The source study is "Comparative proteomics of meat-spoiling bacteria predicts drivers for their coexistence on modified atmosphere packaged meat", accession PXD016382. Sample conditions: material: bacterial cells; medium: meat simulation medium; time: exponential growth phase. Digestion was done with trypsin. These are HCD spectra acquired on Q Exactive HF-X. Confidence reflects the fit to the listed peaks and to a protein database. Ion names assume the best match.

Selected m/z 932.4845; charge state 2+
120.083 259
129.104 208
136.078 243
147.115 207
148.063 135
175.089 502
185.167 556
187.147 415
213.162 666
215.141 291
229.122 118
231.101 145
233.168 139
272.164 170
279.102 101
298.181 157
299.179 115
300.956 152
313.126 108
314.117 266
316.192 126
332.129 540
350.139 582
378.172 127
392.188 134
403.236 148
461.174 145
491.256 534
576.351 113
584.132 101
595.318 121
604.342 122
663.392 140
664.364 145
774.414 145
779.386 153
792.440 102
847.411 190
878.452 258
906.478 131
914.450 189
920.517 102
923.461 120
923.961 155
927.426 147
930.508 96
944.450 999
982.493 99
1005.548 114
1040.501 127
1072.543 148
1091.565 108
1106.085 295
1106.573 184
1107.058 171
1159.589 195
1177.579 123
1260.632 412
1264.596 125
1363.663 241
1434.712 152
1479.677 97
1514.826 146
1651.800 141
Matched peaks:
136.078: immonium Y
148.063: y1
185.167: a2
187.147: int. IT-CO
213.162: b2
215.141: int. IT
229.122: int. DI
272.164: int. ATV
279.102: int. YD
332.129: y2-H2O
350.139: y2
378.172: int. VYD
392.188: int. YDI
461.174: y3-H2O
491.256: b4
595.318: int. PPATVE
604.342: b5
774.414: b7-H2O
920.517: b8
923.961: p-NH3++
944.450: y8
1072.543: y9
1159.589: y10
1260.632: y11
1514.826: b14
1651.800: y14
Sequence: IVYDITSKPPATVEW[Oxidation]E
Estimated confidence: weak
Measured neutral mass: 1862.954 Da